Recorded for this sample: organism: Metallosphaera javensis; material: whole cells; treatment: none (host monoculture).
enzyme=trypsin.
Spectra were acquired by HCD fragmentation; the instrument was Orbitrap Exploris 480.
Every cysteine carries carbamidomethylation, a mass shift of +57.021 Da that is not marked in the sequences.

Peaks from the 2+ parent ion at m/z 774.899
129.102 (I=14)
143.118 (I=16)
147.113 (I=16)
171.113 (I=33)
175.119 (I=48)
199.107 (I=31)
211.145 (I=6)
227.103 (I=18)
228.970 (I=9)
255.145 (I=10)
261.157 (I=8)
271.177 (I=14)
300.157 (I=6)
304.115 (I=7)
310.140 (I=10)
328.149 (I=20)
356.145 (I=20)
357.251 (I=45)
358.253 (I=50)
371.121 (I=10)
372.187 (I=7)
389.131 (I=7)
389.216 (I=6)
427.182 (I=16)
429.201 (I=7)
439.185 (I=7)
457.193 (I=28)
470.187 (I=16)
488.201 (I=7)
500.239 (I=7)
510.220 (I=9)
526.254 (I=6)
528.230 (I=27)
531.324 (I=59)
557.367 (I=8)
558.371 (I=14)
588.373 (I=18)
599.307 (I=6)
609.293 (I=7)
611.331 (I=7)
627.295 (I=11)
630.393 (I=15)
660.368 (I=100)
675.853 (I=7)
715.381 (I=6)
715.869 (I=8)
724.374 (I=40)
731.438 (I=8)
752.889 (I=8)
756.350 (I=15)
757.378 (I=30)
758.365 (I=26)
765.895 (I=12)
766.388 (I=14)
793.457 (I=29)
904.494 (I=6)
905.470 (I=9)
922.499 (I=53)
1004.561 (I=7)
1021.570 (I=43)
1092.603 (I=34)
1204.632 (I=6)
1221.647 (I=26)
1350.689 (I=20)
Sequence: TPEEAVEYVK[Methyl]QNK
Conf.: highly likely, 90%
Molecular formula: C68H109N17O24
Monoisotopic mass: 1547.7831 Da
Bonds covered: 12 of 12
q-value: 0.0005
Neutral mass: 1547.783 Da
Order not shown by the fragments: none
Annotated peaks: 531.324 is y4, 922.499 is y7, 1021.570 is y8, 724.374 is y12 2+, 1092.603 is y9, 171.113 is a2, 199.107 is b2, 793.457 is y6, 457.193 is b4, 528.230 is b5, 1221.647 is y10, 356.145 is internal PEE, 1350.689 is y11, 328.149 is b3, 227.103 is internal PE, 147.113 is y1, 427.182 is internal PEEA, 630.393 is y5, 766.388 is precursor-NH3 2+, 271.177 is internal K[Methyl]Q, 129.102 is y1-H2O, 765.895 is precursor-H2O 2+, 627.295 is b6, 310.140 is b3-H2O, 905.470 is y7-NH3, 510.220 is b5-H2O, 261.157 is y2, 372.187 is y3-NH3, 439.185 is b4-H2O, 675.853 is y11 2+, 609.293 is b6-H2O, 429.201 is a4, 611.331 is y10 2+, 599.307 is a6, 904.494 is y7-H2O, 389.216 is y3, 300.157 is a3, 526.254 is internal PEEAV